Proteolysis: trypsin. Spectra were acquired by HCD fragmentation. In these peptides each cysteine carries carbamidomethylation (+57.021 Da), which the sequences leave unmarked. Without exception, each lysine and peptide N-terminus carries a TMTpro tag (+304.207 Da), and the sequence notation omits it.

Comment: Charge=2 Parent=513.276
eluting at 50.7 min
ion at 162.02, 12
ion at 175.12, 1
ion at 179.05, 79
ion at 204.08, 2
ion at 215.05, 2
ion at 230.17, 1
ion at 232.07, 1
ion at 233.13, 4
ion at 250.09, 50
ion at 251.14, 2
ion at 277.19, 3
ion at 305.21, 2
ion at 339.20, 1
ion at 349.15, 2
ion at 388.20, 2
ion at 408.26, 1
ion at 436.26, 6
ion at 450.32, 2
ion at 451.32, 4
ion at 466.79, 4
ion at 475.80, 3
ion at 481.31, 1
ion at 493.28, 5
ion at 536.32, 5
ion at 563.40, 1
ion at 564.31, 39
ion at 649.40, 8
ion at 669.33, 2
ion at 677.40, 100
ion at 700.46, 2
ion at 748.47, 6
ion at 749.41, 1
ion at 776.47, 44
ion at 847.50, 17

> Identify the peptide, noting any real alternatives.
MVAAVAC
Confidence in the match: 90%
Alternatives: none in contention

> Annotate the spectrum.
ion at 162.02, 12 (n/a)
ion at 175.12, 1 (n/a)
ion at 179.05, 79 (y1)
ion at 204.08, 2 (n/a)
ion at 215.05, 2 (n/a)
ion at 230.17, 1 (n/a)
ion at 232.07, 1 (y2-H2O)
ion at 233.13, 4 (n/a)
ion at 250.09, 50 (y2)
ion at 251.14, 2 (n/a)
ion at 277.19, 3 (n/a)
ion at 305.21, 2 (tag ion)
ion at 339.20, 1 (n/a)
ion at 349.15, 2 (y3)
ion at 388.20, 2 (n/a)
ion at 408.26, 1 (a1)
ion at 436.26, 6 (b1)
ion at 450.32, 2 (n/a)
ion at 451.32, 4 (n/a)
ion at 466.79, 4 (n/a)
ion at 475.80, 3 (n/a)
ion at 481.31, 1 (n/a)
ion at 493.28, 5 (n/a)
ion at 536.32, 5 (n/a)
ion at 563.40, 1 (n/a)
ion at 564.31, 39 (n/a)
ion at 649.40, 8 (a4)
ion at 669.33, 2 (n/a)
ion at 677.40, 100 (b4)
ion at 700.46, 2 (n/a)
ion at 748.47, 6 (a5)
ion at 749.41, 1 (n/a)
ion at 776.47, 44 (b5)
ion at 847.50, 17 (b6)

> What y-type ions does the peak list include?
y1, y2 and y3.

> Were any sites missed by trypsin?
The peptide contains none.

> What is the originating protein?
Methylcrotonoyl-CoA carboxylase beta chain, mitochondrial (Mccc2, Q3ULD5), residues 425 to 431.